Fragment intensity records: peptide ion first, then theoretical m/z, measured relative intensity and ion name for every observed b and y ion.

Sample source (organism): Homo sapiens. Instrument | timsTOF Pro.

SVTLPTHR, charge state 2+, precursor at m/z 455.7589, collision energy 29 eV
* pic 288.155 intensité 27 = b3
* pic 312.178 intensité 31 = y2
* pic 413.226 intensité 11 = y3
* pic 510.278 intensité 81 = y4
* pic 623.362 intensité 71 = y5
* pic 724.410 intensité 100 = y6

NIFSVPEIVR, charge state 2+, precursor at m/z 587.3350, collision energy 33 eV
* pic 375.203 intensité 19 = b3
* pic 516.314 intensité 26 = y4
* pic 561.303 intensité 22 = b5
* pic 613.367 intensité 100 = y5
* pic 712.435 intensité 13 = y6
* pic 799.467 intensité 72 = y7
* pic 946.536 intensité 66 = y8

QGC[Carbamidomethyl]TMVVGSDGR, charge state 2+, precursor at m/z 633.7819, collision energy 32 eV
* pic 232.140 intensité 34 = y2
* pic 346.118 intensité 30 = b3
* pic 347.167 intensité 18 = y3
* pic 434.199 intensité 20 = y4
* pic 447.166 intensité 30 = b4
* pic 491.221 intensité 51 = y5
* pic 578.206 intensité 17 = b5
* pic 590.289 intensité 100 = y6
* pic 677.275 intensité 18 = b6
* pic 689.358 intensité 78 = y7
* pic 820.398 intensité 31 = y8
* pic 921.446 intensité 39 = y9
* pic 1081.476 intensité 23 = y10
* pic 1138.498 intensité 11 = y11

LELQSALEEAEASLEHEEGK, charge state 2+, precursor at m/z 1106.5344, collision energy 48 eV
* pic 484.277 intensité 50 = b4
* pic 599.278 intensité 38 = y5
* pic 642.346 intensité 61 = b6
* pic 728.321 intensité 48 = y6
* pic 755.430 intensité 8 = b7
* pic 841.405 intensité 39 = y7
* pic 884.472 intensité 65 = b8
* pic 928.437 intensité 48 = y8
* pic 999.474 intensité 100 = y9
* pic 1013.515 intensité 30 = b9
* pic 1084.552 intensité 58 = b10
* pic 1199.554 intensité 70 = y11
* pic 1328.596 intensité 19 = y12

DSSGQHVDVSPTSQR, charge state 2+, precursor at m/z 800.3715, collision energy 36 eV
* pic 347.120 intensité 50 = b4
* pic 475.178 intensité 100 = b5
* pic 588.310 intensité 52 = y5
* pic 612.237 intensité 71 = b6
* pic 675.342 intensité 59 = y6
* pic 711.306 intensité 88 = b7
* pic 774.410 intensité 39 = y7
* pic 826.333 intensité 76 = b8
* pic 889.437 intensité 45 = y8
* pic 925.401 intensité 91 = b9
* pic 988.506 intensité 69 = y9
* pic 1012.433 intensité 67 = b10
* pic 1125.565 intensité 48 = y10
* pic 1210.533 intensité 21 = b12
* pic 1253.623 intensité 9 = y11

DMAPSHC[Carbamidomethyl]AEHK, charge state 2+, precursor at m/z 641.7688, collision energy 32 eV
* pic 284.172 intensité 99 = y2
* pic 318.112 intensité 83 = b3
* pic 415.165 intensité 100 = b4
* pic 644.282 intensité 22 = y5
* pic 781.341 intensité 62 = y6
* pic 868.373 intensité 51 = y7
* pic 965.426 intensité 72 = y8
* pic 1036.463 intensité 9 = y9

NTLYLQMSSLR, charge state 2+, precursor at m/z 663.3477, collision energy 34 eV
* pic 288.203 intensité 77 = y2
* pic 329.182 intensité 76 = b3
* pic 375.235 intensité 63 = y3
* pic 462.267 intensité 63 = y4
* pic 593.308 intensité 55 = y5
* pic 605.329 intensité 20 = b5
* pic 721.366 intensité 100 = y6
* pic 834.450 intensité 33 = y7
* pic 997.514 intensité 68 = y8
* pic 1110.598 intensité 46 = y9

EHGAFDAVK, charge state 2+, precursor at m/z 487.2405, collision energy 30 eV
* pic 267.109 intensité 44 = b2
* pic 317.218 intensité 66 = y3
* pic 324.130 intensité 45 = b3
* pic 395.167 intensité 45 = b4
* pic 432.245 intensité 25 = y4
* pic 542.236 intensité 30 = b5
* pic 650.351 intensité 27 = y6
* pic 657.263 intensité 39 = b6
* pic 707.372 intensité 82 = y7
* pic 728.300 intensité 100 = b7
* pic 827.368 intensité 21 = b8
* pic 844.431 intensité 4 = y8

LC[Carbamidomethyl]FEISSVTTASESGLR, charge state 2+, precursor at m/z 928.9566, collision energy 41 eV
* pic 421.190 intensité 50 = b3
* pic 550.233 intensité 90 = b4
* pic 648.331 intensité 48 = y6
* pic 663.317 intensité 86 = b5
* pic 719.368 intensité 36 = y7
* pic 820.416 intensité 42 = y8
* pic 921.464 intensité 66 = y9
* pic 936.450 intensité 40 = b8
* pic 1020.532 intensité 100 = y10
* pic 1107.564 intensité 68 = y11
* pic 1194.596 intensité 11 = y12

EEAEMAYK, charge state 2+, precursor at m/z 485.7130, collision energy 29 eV
* pic 310.176 intensité 97 = y2
* pic 381.213 intensité 71 = y3
* pic 512.254 intensité 100 = y4
* pic 641.296 intensité 78 = y5
* pic 712.333 intensité 85 = y6
* pic 841.376 intensité 61 = y7

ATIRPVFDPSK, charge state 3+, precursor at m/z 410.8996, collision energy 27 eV
* pic 331.198 intensité 71 = y3
* pic 446.225 intensité 40 = y4
* pic 499.277 intensité 50 = b9++
* pic 580.327 intensité 100 = y10++
* pic 593.293 intensité 55 = y5
* pic 638.398 intensité 40 = b6
* pic 789.414 intensité 36 = y7
* pic 900.494 intensité 45 = b8

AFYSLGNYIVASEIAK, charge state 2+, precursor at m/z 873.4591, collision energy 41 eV
* pic 382.176 intensité 43 = b3
* pic 469.208 intensité 89 = b4
* pic 547.309 intensité 34 = y5
* pic 582.292 intensité 44 = b5
* pic 618.346 intensité 59 = y6
* pic 639.314 intensité 54 = b6
* pic 717.414 intensité 40 = y7
* pic 830.498 intensité 100 = y8
* pic 916.420 intensité 33 = b8
* pic 993.562 intensité 58 = y9
* pic 1107.604 intensité 62 = y10
* pic 1164.626 intensité 56 = y11
* pic 1364.742 intensité 35 = y13

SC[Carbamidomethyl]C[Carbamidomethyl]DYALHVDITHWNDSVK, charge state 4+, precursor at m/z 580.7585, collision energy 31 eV
* pic 248.070 intensité 69 = b2
* pic 333.213 intensité 81 = y3
* pic 448.240 intensité 52 = y4
* pic 523.128 intensité 100 = b4
* pic 550.280 intensité 55 = y9++
* pic 562.283 intensité 43 = y5
* pic 657.328 intensité 84 = y11++
* pic 686.191 intensité 36 = b5
* pic 725.857 intensité 69 = y12++
* pic 748.362 intensité 58 = y6
* pic 817.918 intensité 45 = y14++
* pic 885.421 intensité 16 = y7
* pic 986.469 intensité 25 = y8
* pic 1099.553 intensité 82 = y9
* pic 1106.439 intensité 34 = b9
* pic 1214.580 intensité 36 = y10
* pic 1313.648 intensité 40 = y11